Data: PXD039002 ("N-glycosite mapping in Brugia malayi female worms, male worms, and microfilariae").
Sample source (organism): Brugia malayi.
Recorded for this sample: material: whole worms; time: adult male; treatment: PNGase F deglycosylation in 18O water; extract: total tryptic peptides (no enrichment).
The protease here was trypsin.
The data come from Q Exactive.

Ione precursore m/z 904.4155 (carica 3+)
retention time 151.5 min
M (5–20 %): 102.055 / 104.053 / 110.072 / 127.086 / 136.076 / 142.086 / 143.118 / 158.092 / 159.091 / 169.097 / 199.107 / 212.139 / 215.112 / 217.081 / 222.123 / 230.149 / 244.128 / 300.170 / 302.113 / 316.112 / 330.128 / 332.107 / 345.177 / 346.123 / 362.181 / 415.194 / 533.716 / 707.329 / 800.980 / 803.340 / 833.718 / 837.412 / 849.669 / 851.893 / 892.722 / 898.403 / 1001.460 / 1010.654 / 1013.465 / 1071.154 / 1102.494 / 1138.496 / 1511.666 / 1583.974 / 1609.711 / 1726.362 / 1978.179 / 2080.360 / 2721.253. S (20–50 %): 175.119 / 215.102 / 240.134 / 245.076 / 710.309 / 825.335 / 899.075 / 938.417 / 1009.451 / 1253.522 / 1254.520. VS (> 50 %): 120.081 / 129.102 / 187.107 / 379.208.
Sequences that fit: {"DVDETKDWIVEKDEALDSEDFGR": "99%"}
Modified residues: none | Theoretical neutral mass: 2710.2246 Da | Precursor mass error: +0.0 ppm | Matched intensity: 66% | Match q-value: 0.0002 | Source protein: BMA-SPC-1 (Bma-spc-1, A0A0H5S2L4) | Residues: 1201-1223 | Measured neutral mass: 2710.225 Da | Order taken from the database: D1-V2, E4-D7, W8-I9, V10-K12, S18-D20, F21-G22
Ion assignments: E immonium = 102.055, F immonium = 120.081, y1-NH3 = 158.092, W immonium = 159.091, y1 = 175.119, a2 = 187.107, internal-TK-H2O = 212.139, b2 = 215.102, y2-NH3 = 215.112, internal-SE = 217.081, internal-TK = 230.149, internal-KD = 244.128, internal-DE = 245.076, internal-WI = 300.170, internal-DW = 302.113, internal-DEA = 316.112, b3 = 330.128, internal-DSE = 332.107, internal-TKD = 345.177, internal-DET = 346.123, y3-NH3 = 362.181, y3 = 379.208, internal-DWI = 415.194, y6 = 710.309, b7 = 803.340, y7 = 825.335, b14 2+ = 851.893, parent-H2O 3+ = 898.403, y8 = 938.417, b17 2+ = 1001.460, y9 = 1009.451, b9 = 1102.494, y10 = 1138.496, y11 = 1253.522, y11 M+1 = 1254.520, y14 = 1609.711